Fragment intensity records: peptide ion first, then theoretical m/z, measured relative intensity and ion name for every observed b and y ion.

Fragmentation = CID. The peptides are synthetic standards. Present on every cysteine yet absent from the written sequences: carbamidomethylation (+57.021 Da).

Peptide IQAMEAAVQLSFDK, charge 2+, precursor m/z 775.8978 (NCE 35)
242.150: I = 10.7 (b2); 262.140: I = 3.6 (y2); 313.187: I = 13.4 (b3); 409.208: I = 20.8 (y3); 444.228: I = 6.4 (b4);
454.248: I = 0.2 (y8 2+); 496.240: I = 41.3 (y4); 573.270: I = 14.4 (b5); 609.324: I = 24.3 (y5); 644.307: I = 12.5 (b6);
655.326: I = 1.9 (y12 2+); 715.344: I = 20.1 (b7); 719.356: I = 12.8 (y13 2+); 737.383: I = 47.0 (y6); 814.413: I = 28.2 (b8);
836.451: I = 46.1 (y7); 907.488: I = 44.9 (y8); 942.471: I = 16.8 (b9); 978.525: I = 53.9 (y9); 1055.555: I = 38.4 (b10);
1107.568: I = 46.8 (y10); 1142.587: I = 21.7 (b11); 1238.609: I = 32.0 (y11); 1289.656: I = 3.5 (b12); 1309.646: I = 100.0 (y12);
1404.683: I = 8.7 (b13); 1437.704: I = 0.6 (y13)

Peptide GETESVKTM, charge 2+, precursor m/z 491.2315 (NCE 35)
150.058: I = 14.6 (y1); 187.071: I = 23.2 (b2); 251.106: I = 73.1 (y2); 283.154: I = 1.1 (y5 2+); 288.119: I = 17.9 (b3);
347.676: I = 0.5 (y6 2+); 366.182: I = 1.6 (b7 2+); 379.201: I = 89.1 (y3); 398.199: I = 100.0 (y7 2+); 417.162: I = 33.0 (b4);
462.721: I = 33.6 (y8 2+); 478.269: I = 33.7 (y4); 504.194: I = 13.2 (b5); 565.301: I = 83.4 (y5); 603.262: I = 81.1 (b6);
694.344: I = 37.1 (y6); 731.357: I = 33.2 (b7); 795.392: I = 51.0 (y7); 832.405: I = 41.9 (b8); 924.434: I = 0.3 (y8)

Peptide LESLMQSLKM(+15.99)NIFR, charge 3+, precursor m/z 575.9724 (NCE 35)
175.119: I = 0.1 (y1); 218.139: I = 0.1 (y3 2+); 243.134: I = 9.4 (b2); 275.161: I = 0.1 (y4 2+); 322.187: I = 2.2 (y2);
330.166: I = 0.8 (b3); 348.679: I = 0.3 (y5 2+); 412.726: I = 1.8 (y6 2+); 435.271: I = 0.5 (y3); 443.250: I = 0.3 (b4);
469.268: I = 0.6 (y7 2+); 512.784: I = 1.3 (y8 2+); 515.784: I = 0.3 (b9 2+); 549.314: I = 1.0 (y4); 576.813: I = 0.2 (y9 2+);
589.301: I = 0.5 (b10 2+); 642.334: I = 7.5 (y10 2+); 646.323: I = 0.7 (b11 2+); 696.350: I = 1.1 (y5); 698.876: I = 4.8 (y11 2+);
702.349: I = 2.3 (b6); 702.865: I = 2.3 (b12 2+); 742.392: I = 100.0 (y12 2+); 776.399: I = 0.2 (b13 2+); 789.381: I = 0.6 (b7);
806.913: I = 8.8 (y13 2+); 824.445: I = 0.1 (y6); 902.465: I = 0.4 (b8); 1024.561: I = 0.1 (y8); 1030.560: I = 0.1 (b9)

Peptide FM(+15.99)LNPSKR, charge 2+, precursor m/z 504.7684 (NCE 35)
175.119: I = 8.7 (y1); 244.153: I = 0.4 (y4 2+); 295.111: I = 34.3 (b2); 301.174: I = 0.7 (y5 2+); 303.214: I = 1.9 (y2);
357.716: I = 11.1 (y6 2+); 390.246: I = 7.3 (y3); 408.195: I = 13.6 (b3); 431.234: I = 22.3 (y7 2+); 487.299: I = 81.1 (y4);
522.238: I = 11.9 (b4); 601.342: I = 41.1 (y5); 619.291: I = 1.0 (b5); 706.323: I = 1.1 (b6); 714.426: I = 100.0 (y6);
834.418: I = 5.0 (b7); 861.461: I = 1.9 (y7)

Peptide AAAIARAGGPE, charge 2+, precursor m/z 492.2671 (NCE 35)
143.081: I = 2.0 (b2); 148.060: I = 0.4 (y1); 214.119: I = 22.2 (b3); 245.113: I = 23.5 (y2); 293.651: I = 0.1 (y6 2+);
302.135: I = 21.4 (y3); 327.203: I = 24.0 (b4); 329.169: I = 0.3 (y7 2+); 359.156: I = 6.3 (y4); 370.214: I = 5.1 (b9 2+);
385.711: I = 16.0 (y8 2+); 398.240: I = 9.9 (b5); 418.741: I = 6.8 (b10 2+); 421.230: I = 55.2 (y9 2+); 430.193: I = 11.5 (y5);
456.749: I = 4.1 (y10 2+); 554.341: I = 14.8 (b6); 586.294: I = 28.5 (y6); 625.378: I = 11.2 (b7); 657.331: I = 100.0 (y7);
682.399: I = 33.5 (b8); 739.421: I = 27.1 (b9); 770.416: I = 20.4 (y8); 836.474: I = 0.2 (b10); 841.453: I = 18.5 (y9);
912.490: I = 0.2 (y10)

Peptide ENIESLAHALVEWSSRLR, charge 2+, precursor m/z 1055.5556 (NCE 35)
357.177: I = 2.1 (b3); 444.304: I = 2.9 (y3); 483.238: I = 1.5 (b9 2+); 486.219: I = 0.6 (b4); 531.336: I = 1.8 (y4);
573.251: I = 1.5 (b5); 573.325: I = 1.5 (y9 2+); 589.314: I = 0.9 (b11 2+); 618.368: I = 3.5 (y5); 677.373: I = 14.9 (y11 2+);
686.336: I = 2.4 (b6); 712.891: I = 8.7 (y12 2+); 746.875: I = 1.3 (b13 2+); 757.373: I = 3.7 (b7); 769.434: I = 13.1 (y13 2+);
804.448: I = 68.8 (y6); 812.950: I = 63.1 (y14 2+); 877.471: I = 13.3 (y15 2+); 894.432: I = 17.2 (b8); 911.958: I = 6.6 (b16 2+);
933.490: I = 18.9 (y7); 934.013: I = 18.9 (y16 2+); 965.469: I = 22.9 (b9); 968.500: I = 10.0 (b17 2+); 991.034: I = 100.0 (y17 2+);
1032.558: I = 21.8 (y8); 1078.553: I = 15.2 (b10); 1145.643: I = 10.2 (y9); 1177.621: I = 23.4 (b11); 1216.680: I = 18.3 (y10);
1306.664: I = 36.1 (b12); 1353.739: I = 8.3 (y11); 1424.776: I = 5.8 (y12); 1492.743: I = 4.6 (b13); 1537.860: I = 0.9 (y13);
1579.775: I = 2.7 (b14); 1624.892: I = 1.5 (y14); 1666.807: I = 0.8 (b15); 1753.934: I = 0.5 (y15); 1822.908: I = 4.1 (b16);
1867.018: I = 1.9 (y16); 1935.992: I = 15.4 (b17)

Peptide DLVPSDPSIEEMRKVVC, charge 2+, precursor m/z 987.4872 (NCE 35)
278.117: I = 0.2 (y2); 328.187: I = 1.1 (b3); 377.185: I = 0.2 (y3); 425.239: I = 0.2 (b4); 505.280: I = 0.8 (y4);
512.271: I = 0.4 (b5); 525.757: I = 0.1 (y8 2+); 582.299: I = 0.6 (y9 2+); 625.815: I = 0.6 (y10 2+); 627.298: I = 2.2 (b6);
661.381: I = 1.9 (y5); 674.342: I = 54.6 (y11 2+); 724.351: I = 0.3 (b7); 731.855: I = 2.8 (y12 2+); 735.351: I = 23.7 (b13 2+);
775.371: I = 1.7 (y13 2+); 792.422: I = 4.9 (y6); 799.398: I = 0.4 (b14 2+); 811.383: I = 0.4 (b8); 823.897: I = 100.0 (y14 2+);
848.932: I = 5.6 (b15 2+); 873.432: I = 9.8 (y15 2+); 898.467: I = 9.7 (b16 2+); 921.464: I = 5.5 (y7); 924.467: I = 1.2 (b9);
929.974: I = 11.2 (y16 2+); 1050.507: I = 6.2 (y8); 1053.510: I = 1.1 (b10); 1163.591: I = 1.7 (y9); 1182.552: I = 0.8 (b11);
1250.623: I = 1.6 (y10); 1313.593: I = 0.4 (b12); 1347.676: I = 49.0 (y11); 1462.703: I = 1.1 (y12); 1469.694: I = 2.2 (b13);
1549.735: I = 1.1 (y13); 1597.789: I = 0.6 (b14); 1646.788: I = 13.3 (y14); 1696.857: I = 0.4 (b15); 1745.856: I = 0.1 (y15);
1795.926: I = 0.1 (b16)